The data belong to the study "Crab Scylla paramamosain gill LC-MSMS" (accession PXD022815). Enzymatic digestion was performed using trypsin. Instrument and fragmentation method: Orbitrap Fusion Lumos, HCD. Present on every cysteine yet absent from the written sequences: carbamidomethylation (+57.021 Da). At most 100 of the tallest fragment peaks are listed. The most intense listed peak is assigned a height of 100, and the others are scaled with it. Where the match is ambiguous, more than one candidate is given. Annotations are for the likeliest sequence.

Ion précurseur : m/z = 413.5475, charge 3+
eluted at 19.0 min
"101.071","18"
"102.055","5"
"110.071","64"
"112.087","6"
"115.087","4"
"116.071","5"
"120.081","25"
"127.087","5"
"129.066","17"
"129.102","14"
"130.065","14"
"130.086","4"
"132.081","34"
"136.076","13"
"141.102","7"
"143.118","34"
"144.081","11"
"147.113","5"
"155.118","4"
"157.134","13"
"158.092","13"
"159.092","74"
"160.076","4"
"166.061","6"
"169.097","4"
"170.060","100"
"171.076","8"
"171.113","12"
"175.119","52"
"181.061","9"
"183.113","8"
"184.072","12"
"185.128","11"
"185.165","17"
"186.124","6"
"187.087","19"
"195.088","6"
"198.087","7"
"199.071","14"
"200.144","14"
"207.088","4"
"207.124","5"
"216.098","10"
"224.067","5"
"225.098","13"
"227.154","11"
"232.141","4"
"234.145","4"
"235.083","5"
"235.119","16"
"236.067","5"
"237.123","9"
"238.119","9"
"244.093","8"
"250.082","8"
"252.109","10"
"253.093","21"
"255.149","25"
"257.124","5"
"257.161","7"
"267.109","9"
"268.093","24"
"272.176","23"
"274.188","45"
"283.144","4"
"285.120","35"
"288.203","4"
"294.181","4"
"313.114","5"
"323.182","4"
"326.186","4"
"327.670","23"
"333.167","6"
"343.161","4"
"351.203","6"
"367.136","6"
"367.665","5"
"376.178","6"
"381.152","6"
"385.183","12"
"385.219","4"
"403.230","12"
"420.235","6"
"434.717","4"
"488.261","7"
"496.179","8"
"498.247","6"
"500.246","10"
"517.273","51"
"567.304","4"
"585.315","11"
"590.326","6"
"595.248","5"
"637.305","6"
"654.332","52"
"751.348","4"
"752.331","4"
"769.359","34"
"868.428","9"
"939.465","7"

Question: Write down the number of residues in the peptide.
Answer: Residues: 10.

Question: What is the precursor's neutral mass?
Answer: Neutral mass: 1237.621 Da; formula: (m/z − 1.00728) × 3.

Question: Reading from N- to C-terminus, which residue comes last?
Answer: Arginine, written R.

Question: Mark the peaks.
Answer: 102.055 imm. E; 110.071 imm. H; 112.087 imm. R-NH3; 158.092 y1-NH3; 159.092 imm. W; 175.119 y1; 257.161 y2-NH3; 272.176 a2; 274.188 y2; 327.670 y5++; 343.161 int. NEV; 367.136 int. DHN; 376.178 y6-H2O++; 381.152 int. HNE; 385.183 y6++; 385.219 y3-H2O; 403.230 y3; 434.717 y7++; 496.179 int. DHNE; 500.246 y4-NH3; 517.273 y4; 637.305 y5-NH3; 654.332 y5; 751.348 y6-H2O; 752.331 y6-NH3; 769.359 y6; 868.428 y7; 939.465 y8

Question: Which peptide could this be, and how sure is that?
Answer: WIAVDHNEVR
Certainty: 0.99
Other candidates: none

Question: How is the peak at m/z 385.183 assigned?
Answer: Ion: y6++. m/z: 385.183. Corresponds to the last 6 residues (DHNEVR), charge 2+.

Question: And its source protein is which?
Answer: Farnesoic acid O-methyl transferase domain-containing protein (O3P69_006793, A0AAW0U204), residues 91 to 100; number of other genes with the same peptide: 5.

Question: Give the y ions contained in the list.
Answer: y1, y2, y3, y4, y5, y6, y7 and y8.

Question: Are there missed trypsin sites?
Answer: There are none.